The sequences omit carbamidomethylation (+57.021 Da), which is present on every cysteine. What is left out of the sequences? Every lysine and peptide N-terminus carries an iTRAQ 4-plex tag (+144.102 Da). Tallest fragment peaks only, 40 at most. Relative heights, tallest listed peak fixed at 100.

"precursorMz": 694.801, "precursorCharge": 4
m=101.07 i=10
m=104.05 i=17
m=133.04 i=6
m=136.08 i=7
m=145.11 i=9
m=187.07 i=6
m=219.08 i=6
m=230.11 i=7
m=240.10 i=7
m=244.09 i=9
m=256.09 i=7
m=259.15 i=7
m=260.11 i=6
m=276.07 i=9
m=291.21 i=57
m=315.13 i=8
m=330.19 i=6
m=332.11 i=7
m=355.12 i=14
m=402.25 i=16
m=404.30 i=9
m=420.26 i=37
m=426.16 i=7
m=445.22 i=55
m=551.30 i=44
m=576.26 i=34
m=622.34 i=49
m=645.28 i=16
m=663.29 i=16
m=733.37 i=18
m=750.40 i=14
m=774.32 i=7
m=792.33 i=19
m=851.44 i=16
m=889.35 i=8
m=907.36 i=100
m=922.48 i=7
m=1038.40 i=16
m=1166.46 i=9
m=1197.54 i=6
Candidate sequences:
#1 NADMSEDMQQDAVDCATQAMEK	secure
Theoretical neutral mass: 2775.1700 Da
Explained intensity: 93%
Bond coverage: 17 of 21
Organism: Mus musculus
Measured neutral mass: 2775.175 Da
Order not shown by the fragments: Q10-V13, D14-C15
Fragment annotation: 101.07 -> immonium Q, 104.05 -> immonium M, 133.04 -> immonium C(cam), 145.11 -> cleaved tag, 187.07 -> int. AD, 219.08 -> int. MS, 230.11 -> int. TQ, 244.09 -> int. QD, 259.15 -> b1, 260.11 -> int. MQ, 276.07 -> int. DC, 291.21 -> y1, 315.13 -> int. QDA, 330.19 -> b2, 332.11 -> int. SED, 402.25 -> y2-H2O, 420.26 -> y2, 445.22 -> b3, 551.30 -> y3, 576.26 -> b4, 622.34 -> y4, 645.28 -> b5-H2O, 663.29 -> b5, 733.37 -> y5-NH3, 750.40 -> y5, 774.32 -> b6-H2O, 792.33 -> b6, 851.44 -> y6, 889.35 -> b7-H2O, 907.36 -> b7, 922.48 -> y7, 1038.40 -> b8, 1166.46 -> b9, 1197.54 -> y9

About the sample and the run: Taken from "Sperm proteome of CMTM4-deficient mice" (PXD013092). The biological source of the sample is Mus musculus. Conditions of this sample: material: sperm; itraq mix: Cmtm4 knockout and wild type. Digestion was done with trypsin. The instrument used was Q Exactive.